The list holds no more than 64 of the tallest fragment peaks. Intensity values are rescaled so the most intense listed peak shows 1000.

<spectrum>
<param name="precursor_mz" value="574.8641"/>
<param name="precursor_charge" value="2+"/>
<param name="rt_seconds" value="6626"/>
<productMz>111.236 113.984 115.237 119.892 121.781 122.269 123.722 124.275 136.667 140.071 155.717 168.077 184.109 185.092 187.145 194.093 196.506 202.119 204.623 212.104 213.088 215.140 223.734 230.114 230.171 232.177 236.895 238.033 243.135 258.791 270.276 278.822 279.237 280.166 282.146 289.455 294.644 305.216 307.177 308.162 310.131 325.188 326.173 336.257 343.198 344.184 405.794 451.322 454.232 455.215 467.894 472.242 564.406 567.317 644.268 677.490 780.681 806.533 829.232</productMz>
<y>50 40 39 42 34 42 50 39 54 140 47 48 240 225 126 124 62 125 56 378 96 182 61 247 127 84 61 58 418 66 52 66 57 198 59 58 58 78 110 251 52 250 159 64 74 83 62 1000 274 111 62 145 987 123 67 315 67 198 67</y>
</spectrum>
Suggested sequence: QTLEILK[TMTpro]
How sure: 50%
Lower-ranked matches: QTIELLK[TMTpro], 50%
Interpreted peaks (best match): 451.32 y1, 564.41 y2, 243.14 int. LE, 212.10 b2-H2O, 677.49 y3, 454.23 b4-H2O, 325.19 b3-H2O, 230.11 b2, 806.53 y4, 215.14 int. TL, 326.17 b3-NH3, 472.24 b4, 187.15 int. TL-CO, 202.12 a2, 567.32 b5-H2O, 455.22 b4-NH3, 213.09 b2-NH3, 344.18 int. TLE, 305.22 whole tag, 343.20 b3

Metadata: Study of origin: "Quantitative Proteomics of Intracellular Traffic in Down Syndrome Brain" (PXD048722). organism=Mus musculus. Experimental condition: strain: Ts65Dn x B6C3F1 offspring; material: cerebral cortex synaptic fraction; extract: Triton-insoluble synaptic fraction. Proteolysis: trypsin. Acquisition was done on Orbitrap Fusion.